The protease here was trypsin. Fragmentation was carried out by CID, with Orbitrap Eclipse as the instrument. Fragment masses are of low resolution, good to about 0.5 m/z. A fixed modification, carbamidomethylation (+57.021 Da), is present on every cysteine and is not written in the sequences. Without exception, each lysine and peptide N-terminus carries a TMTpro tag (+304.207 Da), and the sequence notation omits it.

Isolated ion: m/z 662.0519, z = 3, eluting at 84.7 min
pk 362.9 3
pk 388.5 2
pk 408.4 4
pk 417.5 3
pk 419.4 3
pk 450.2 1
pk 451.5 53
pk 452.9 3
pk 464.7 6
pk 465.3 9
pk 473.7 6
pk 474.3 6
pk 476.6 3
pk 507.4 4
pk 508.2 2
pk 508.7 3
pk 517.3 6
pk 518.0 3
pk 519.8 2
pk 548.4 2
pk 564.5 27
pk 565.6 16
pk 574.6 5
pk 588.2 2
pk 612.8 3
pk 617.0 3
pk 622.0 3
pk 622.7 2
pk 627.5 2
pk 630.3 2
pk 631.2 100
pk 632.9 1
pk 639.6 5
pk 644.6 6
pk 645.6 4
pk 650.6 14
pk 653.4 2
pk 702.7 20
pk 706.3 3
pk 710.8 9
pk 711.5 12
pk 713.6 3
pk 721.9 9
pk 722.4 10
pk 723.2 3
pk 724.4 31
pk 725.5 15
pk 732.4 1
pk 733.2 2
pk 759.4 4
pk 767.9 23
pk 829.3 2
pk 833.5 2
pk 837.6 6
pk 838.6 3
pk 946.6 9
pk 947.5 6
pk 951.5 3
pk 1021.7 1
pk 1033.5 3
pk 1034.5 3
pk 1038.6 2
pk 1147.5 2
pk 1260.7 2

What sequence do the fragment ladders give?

For precursor m/z 662.0519 and charge 3+: neutral mass 1983.134 Da.

Reading from the C-terminal end, the y series starts at water plus a proton (19.018):
y1 451.5: +432.5 = K(+304.21)
y2 564.5: +113.0 = L/I
y3 724.4: +159.9 = C(+57.02)
y4 837.6: +113.2 = L/I
y6 1038.6: +201.0 = a gap that could be N + S
The last y ion falls 945.5 short of MH+, which corresponds to a stretch of undetermined residues

b ladder, starting at 1.007 for a proton, read from the N-terminus:
b2 507.4: +506.4 = a gap that could be A + M, or D + S, or T + T, after taking off the terminal +304.21
b4 732.4: +225.0 = a gap that could be P + Q
b5 833.5: +101.1 = T
b6 946.6: +113.1 = L/I
b7 1033.5: +86.9 = S
b9 1260.7: +227.2 = a gap that could be A + R, or L/I + N, or Q + V
Gap from the last b ion to MH+ - H2O: 705.4 = a stretch of undetermined residues

From b 1033.5, y 837.6 and the neutral mass: 114.0 = N

Result: <506.4><225.0>TLSNLCLK, incomplete where a mass is shown. Leu and Ile weigh the same, so both are written L.

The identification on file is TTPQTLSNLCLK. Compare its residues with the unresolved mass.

Gap 506.4 -> (tmtpro)-TT (506.303)
Gap 225.0 -> PQ (225.111)
Calculated mass 1983.132 Da; observed 1983.134 Da.

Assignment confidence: very strong
Explained peaks: 631.2: b9^2+, 451.5: y1, 724.4: y3, 564.5: y2, 767.9: b11^2+, 725.5: y3 isotope, 710.8: b10^2+, 946.6: b6, 837.6: y4, 947.5: b6 isotope, 507.4: b2, 419.4: y4^2+, 1033.5: b7, 362.9: y3^2+, 838.6: y4 isotope, 519.8: y6^2+, 833.5: b5, 1038.6: y6, 1260.7: b9, 732.4: b4